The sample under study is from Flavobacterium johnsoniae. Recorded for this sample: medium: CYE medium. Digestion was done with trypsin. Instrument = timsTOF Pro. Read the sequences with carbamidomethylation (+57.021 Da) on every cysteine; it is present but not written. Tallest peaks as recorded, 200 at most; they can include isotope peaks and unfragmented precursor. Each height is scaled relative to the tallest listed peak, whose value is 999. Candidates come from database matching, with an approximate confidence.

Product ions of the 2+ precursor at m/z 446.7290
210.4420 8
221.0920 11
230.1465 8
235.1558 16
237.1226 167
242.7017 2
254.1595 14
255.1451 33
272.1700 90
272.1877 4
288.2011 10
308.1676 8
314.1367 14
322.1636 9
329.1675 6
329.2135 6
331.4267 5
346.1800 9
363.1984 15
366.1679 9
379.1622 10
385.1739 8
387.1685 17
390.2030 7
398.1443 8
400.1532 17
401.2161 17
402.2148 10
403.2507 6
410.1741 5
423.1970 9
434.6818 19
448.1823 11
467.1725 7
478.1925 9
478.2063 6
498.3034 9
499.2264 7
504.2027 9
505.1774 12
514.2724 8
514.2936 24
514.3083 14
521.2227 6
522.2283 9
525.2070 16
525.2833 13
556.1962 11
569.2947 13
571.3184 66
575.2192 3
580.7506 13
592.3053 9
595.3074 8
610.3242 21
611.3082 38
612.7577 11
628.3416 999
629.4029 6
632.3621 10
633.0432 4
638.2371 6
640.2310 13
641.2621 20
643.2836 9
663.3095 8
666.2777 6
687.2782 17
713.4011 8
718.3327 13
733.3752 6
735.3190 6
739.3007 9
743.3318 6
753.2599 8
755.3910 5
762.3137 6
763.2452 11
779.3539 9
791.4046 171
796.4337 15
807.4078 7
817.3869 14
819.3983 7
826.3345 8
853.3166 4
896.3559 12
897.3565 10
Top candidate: TYGGIEPR
Reliability: very high
Modified residues: none
Calculated mass: 891.4450 Da
Mass error: -1.8 ppm
Explained intensity: 71%
Bond coverage: 7 of 7
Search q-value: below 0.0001
Protein's organism: Flavobacterium johnsoniae
Order taken from the database: none
Annotation: internal YG = 221.0920, a2 = 237.1226, y2-H2O = 254.1595, y2-NH3 = 255.1451, y2 = 272.1700, b4 = 379.1622, y3 = 401.2161, y4 = 514.2936, y5 = 571.3184, y6-H2O = 610.3242, y6-NH3 = 611.3082, y6 = 628.3416, b7 = 718.3327, y7 = 791.4046